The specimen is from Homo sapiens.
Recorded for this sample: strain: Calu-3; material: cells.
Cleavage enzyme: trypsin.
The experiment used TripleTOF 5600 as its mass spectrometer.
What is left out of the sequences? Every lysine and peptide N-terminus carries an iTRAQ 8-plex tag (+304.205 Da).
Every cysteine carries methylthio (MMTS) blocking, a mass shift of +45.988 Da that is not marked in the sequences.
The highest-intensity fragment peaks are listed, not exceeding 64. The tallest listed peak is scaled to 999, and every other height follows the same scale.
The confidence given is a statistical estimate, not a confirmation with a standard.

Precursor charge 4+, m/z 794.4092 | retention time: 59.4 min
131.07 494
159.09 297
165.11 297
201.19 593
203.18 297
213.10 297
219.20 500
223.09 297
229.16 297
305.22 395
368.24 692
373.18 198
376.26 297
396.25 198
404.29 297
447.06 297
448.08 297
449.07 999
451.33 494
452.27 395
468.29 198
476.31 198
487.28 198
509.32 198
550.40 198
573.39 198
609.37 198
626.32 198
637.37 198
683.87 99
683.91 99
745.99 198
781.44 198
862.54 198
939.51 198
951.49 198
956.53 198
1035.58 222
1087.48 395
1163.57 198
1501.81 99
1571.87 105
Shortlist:
  VYCENQPM(ox)LPIGLSDIPGEAMVK: weak
  VYCENQPMLPIGLSDIPGEAM(ox)VK: very weak
Measured neutral mass: 3173.608 Da
Ion assignments, assuming the first:
| m/z | ion |
|---|---|
| 305.22 | cleaved tag |
| 404.29 | b1 |
| 1035.58 | y7 |
| 1087.48 | b6 |